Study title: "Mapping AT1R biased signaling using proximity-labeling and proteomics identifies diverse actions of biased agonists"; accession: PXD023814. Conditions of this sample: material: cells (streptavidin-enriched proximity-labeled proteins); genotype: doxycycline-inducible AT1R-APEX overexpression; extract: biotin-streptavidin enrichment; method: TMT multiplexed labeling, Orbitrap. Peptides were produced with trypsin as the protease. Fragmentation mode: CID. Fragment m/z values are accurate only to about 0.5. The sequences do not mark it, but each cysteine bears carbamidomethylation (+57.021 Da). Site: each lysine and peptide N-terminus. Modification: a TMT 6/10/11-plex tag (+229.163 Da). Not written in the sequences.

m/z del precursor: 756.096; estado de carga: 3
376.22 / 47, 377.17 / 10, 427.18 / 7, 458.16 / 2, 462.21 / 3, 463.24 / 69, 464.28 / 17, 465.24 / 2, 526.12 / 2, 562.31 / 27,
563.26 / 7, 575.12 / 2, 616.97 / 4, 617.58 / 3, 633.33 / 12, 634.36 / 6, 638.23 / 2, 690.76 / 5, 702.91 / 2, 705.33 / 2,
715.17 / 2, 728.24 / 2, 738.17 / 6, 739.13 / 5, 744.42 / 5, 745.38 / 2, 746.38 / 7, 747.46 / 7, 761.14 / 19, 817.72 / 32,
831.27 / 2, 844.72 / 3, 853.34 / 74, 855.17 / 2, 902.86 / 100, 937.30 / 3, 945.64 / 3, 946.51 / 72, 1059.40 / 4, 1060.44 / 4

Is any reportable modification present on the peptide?
No, none to report.

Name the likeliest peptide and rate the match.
{"IDPFEDLSFNLLAVSK": "99%"}

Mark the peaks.
376.22 y1+; 463.24 y2+; 562.31 y3+; 633.33 y4+; 746.38 y5+; 458.16 b2+; 831.27 b5+; 1059.40 b7+; 761.14 b11++; 817.72 b12++; 853.34 b13++; 902.86 b14++; 638.23 b9-H2O++; 377.17 y1+ isotope; 464.28 y2+ isotope; 563.26 y3+ isotope; 634.36 y4+ isotope

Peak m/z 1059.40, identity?
For m/z 1059.40, the assignment is b7+: the first 7 residues (IDPFEDL), charge 1+.

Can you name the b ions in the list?
b2, b5, b7, b11, b12, b13 and b14.

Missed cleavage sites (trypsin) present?
The peptide contains none.

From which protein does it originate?
Synaptojanin-1 (SYNJ1, O43426), residues 1322 to 1337.